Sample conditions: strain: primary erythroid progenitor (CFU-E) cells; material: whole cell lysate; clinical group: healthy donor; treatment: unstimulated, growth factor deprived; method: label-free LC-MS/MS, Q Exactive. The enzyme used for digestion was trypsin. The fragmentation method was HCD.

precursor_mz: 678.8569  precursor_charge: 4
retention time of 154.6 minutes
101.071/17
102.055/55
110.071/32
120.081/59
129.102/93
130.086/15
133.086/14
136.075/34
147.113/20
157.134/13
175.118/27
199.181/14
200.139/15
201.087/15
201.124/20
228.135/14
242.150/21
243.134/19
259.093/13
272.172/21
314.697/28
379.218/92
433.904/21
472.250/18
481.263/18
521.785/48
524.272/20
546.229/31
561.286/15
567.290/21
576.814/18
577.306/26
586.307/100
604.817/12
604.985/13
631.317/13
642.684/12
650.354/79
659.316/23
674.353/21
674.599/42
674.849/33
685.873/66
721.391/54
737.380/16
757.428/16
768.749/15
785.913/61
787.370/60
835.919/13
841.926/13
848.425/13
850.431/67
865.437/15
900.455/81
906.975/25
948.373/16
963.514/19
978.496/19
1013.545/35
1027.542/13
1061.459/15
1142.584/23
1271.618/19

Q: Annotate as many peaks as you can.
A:
y_1: 175.118
y_2: 272.172
y_5^2: 314.697
y_6: 757.428
y_6^2: 379.218
y_8^2: 472.250
y_9^2: 521.785
y_10^2: 586.307
y_11^2: 650.354
y_11^3: 433.904
y_12^2: 685.873
y_13^2: 721.391
y_13^3: 481.263
y_14^2: 785.913
y_14^3: 524.272
y_15^2: 850.431
y_15^3: 567.290
y_16^2: 906.975
y_16^3: 604.985
y_17^2: 963.514
y_17^3: 642.684
y_18^2: 1027.542
y_20^3: 768.749
b_5: 546.229
b_6: 659.316
b_7: 787.370
b_8: 900.455
b_9: 1013.545
b_10: 1142.584
b_11: 1271.618
b_15^2: 835.919
b_18^2: 978.496
y_10-H2O^2: 577.306
y_15-NH3^2: 841.926
a_6: 631.317
p-H2O^4: 674.353
p-NH3^4: 674.599
internal AK: 200.139
internal AE: 201.087
internal VT: 201.124
internal LQ: 242.150
internal LE: 243.134
internal EE: 259.093
imm Q: 101.071
imm E: 102.055
imm H: 110.071
p-NH3^4 iso1: 674.849

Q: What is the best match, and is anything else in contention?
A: {"[Gln->pyro-Glu]-QPAEHLQLLEEAAKEVADEVTRPR": 0.99}

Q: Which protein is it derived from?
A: DNA replication licensing factor MCM5 (MCM5, P33992), residues 91 to 114.

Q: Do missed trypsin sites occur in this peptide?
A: 1 missed: after K14.

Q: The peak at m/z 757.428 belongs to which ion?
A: m/z 757.428 is y_6: the last 6 residues (EVTRPR), charge 1+.

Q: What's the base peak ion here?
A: Identity of m/z 586.307: y_10^2 - the last 10 residues (EVADEVTRPR), charge 2+.